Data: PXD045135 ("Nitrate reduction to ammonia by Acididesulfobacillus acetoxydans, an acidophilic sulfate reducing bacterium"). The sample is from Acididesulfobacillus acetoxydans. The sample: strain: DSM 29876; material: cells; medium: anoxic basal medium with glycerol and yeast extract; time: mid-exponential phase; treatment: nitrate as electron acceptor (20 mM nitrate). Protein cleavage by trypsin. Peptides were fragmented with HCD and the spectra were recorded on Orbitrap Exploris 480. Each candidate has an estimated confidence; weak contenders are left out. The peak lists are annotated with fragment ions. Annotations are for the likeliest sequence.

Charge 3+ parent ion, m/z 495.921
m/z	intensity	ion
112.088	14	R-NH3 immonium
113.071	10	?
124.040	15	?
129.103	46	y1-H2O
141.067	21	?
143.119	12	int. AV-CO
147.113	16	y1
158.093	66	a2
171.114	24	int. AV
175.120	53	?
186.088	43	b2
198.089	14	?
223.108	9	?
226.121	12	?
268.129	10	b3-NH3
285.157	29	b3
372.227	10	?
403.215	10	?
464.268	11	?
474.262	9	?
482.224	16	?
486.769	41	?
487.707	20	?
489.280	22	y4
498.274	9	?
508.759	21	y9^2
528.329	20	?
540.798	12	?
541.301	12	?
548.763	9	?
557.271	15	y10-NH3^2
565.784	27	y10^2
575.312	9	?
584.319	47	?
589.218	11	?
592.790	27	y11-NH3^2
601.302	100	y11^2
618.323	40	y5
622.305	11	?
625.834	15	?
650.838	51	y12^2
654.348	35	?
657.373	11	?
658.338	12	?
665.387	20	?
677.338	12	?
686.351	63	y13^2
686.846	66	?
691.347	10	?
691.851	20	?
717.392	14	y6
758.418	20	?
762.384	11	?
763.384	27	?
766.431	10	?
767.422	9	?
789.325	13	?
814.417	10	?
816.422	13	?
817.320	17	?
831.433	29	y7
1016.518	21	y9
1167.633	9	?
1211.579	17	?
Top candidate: NAVANGQNVEARDK
Certainty: confident
Alternatives: none
PTMs: none; Chemical formula: C59H100N22O23; Theoretical neutral mass: 1484.7332 Da; Cleavages seen: 10 of 13; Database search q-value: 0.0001; Species: Acididesulfobacillus acetoxydans; Precursor neutral mass: 1484.741 Da